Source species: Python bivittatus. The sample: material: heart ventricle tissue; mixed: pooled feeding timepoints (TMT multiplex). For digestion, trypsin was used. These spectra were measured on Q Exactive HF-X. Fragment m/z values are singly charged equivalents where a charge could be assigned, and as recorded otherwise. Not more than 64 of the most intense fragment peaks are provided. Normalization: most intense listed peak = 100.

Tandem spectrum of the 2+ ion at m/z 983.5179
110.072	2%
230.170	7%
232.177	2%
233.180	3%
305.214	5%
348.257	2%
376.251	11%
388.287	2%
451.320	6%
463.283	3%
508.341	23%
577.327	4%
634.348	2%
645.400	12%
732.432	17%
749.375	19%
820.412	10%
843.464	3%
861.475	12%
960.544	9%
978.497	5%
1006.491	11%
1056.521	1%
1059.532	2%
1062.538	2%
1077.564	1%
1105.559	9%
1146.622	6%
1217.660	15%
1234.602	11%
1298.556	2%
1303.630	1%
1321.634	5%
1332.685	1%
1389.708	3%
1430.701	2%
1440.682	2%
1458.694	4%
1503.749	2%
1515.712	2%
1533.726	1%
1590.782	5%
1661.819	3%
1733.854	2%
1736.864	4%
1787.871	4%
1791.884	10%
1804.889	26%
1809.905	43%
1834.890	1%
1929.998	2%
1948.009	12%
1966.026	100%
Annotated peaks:
451.320: y1
508.341: y2
645.400: y3
732.432: y4
861.475: y5
960.544: y6
1146.622: y7
1217.660: y8
1332.685: y9
1389.708: y10
1503.749: y11
1590.782: y12
376.251: b1
463.283: b2
577.327: b3
634.348: b4
749.375: b5
820.412: b6
1006.491: b7
1105.559: b8
1234.602: b9
1321.634: b10
1458.694: b11
1515.712: b12
843.464: y5-H2O
1303.630: b10-H2O
1440.682: b11-H2O
348.257: a1
978.497: a7
1077.564: a8
1430.701: a11
1966.026: precursor
110.072: imm. H
305.214: intact tag
Rank 1: [TMTpro]-ASNGDAWVESHGK[TMTpro] (99%)
Monoisotopic mass: 1965.0201 Da | Precursor mass error: +0.6 ppm | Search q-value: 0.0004 | Organism: Python bivittatus | Precursor neutral mass: 1965.021 Da | Order taken from the database: none